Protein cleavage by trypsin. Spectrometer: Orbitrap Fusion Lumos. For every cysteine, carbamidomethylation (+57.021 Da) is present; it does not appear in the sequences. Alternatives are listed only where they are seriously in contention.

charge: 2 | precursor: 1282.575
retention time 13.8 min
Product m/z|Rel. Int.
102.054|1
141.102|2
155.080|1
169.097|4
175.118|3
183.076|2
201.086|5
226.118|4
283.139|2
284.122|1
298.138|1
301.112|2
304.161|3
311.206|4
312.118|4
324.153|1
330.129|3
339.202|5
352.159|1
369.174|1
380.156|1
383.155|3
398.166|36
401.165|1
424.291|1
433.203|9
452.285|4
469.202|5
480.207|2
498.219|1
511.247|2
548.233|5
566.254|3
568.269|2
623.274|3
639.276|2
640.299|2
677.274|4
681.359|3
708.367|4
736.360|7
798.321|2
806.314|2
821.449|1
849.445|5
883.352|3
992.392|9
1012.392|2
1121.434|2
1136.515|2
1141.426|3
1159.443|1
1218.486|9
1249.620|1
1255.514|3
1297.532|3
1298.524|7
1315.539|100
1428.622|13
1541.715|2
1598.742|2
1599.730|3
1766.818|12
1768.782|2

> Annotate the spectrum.
102.05 a1+, 141.10 internal AP-CO, 169.10 internal AP, 175.12 y1+, 183.08 b2-H2O+, 201.09 b2+, 226.12 internal PAG, 283.14 internal PAGG, 284.12 internal DPA, 298.14 internal EAP, 301.11 internal AGGD, 304.16 y2+, 312.12 b3-H2O+, 324.15 internal PPE, 330.13 b3+, 339.20 internal PAGL, 369.17 internal AEAP, 383.16 b4-H2O+, 398.17 internal PAGGD, 401.17 b4+, 433.20 y3+, 452.29 internal PAGLL, 480.21 b5-H2O+, 498.22 b5+, 548.23 y4+, 639.28 internal PPEWE, 677.27 y5+, 798.32 b9+, 806.31 y6+, 992.39 y7+, 1121.43 y8+, 1136.52 b13+, 1218.49 y9+, 1297.53 y10-H2O+, 1298.52 y10-NH3+, 1315.54 y10+, 1428.62 y11+, 1541.72 y12+, 1598.74 y13+, 1766.82 y15+

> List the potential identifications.
EAEAPAGGDPAGLLPPEWEEDEER
Confidence: 99%

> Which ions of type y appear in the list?
y1, y2, y3, y4, y5, y6, y7, y8, y9, y10, y11, y12, y13 and y15.